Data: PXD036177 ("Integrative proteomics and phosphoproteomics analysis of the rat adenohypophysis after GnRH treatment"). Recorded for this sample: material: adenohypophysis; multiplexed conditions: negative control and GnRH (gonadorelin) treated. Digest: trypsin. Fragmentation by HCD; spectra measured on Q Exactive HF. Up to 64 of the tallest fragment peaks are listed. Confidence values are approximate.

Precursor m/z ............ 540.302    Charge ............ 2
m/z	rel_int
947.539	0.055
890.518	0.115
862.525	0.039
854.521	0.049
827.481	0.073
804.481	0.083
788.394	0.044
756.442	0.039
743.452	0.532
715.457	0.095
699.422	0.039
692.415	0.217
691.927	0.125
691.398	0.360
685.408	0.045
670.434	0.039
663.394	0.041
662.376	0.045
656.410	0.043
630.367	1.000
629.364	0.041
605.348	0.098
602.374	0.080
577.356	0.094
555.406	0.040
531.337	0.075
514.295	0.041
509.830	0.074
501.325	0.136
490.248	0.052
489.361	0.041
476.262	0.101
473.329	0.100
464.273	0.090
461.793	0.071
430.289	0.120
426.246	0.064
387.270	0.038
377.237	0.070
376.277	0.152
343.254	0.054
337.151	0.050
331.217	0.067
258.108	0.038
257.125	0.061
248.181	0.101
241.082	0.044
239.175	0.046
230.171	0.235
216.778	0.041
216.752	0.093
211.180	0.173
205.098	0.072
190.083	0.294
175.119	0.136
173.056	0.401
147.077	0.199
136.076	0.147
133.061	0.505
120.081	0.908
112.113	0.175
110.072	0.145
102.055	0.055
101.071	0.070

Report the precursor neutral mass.
It is 1078.589 Da, since (m/z − 1.00728) × 2 gives that value.

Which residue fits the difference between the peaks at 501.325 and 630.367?
The residue matching the gap of 129.042 is glutamate (E), residue mass 129.043.

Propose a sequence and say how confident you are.
#1 (tmt)-TVAEIFGN (0.99)

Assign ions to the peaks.
102.055,immonium E
120.081,immonium F
133.061,y1
173.056,y2-NH3
190.083,y2
205.098,int(FG)
230.171,whole tag
331.217,b1
337.151,y3
430.289,b2
473.329,a3
501.325,b3
602.374,a4
630.367,b4
715.457,a5
743.452,b5
862.525,a6
890.518,b6
947.539,b7

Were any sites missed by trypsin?
No site was missed.

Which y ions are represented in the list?
y1, y2 and y3.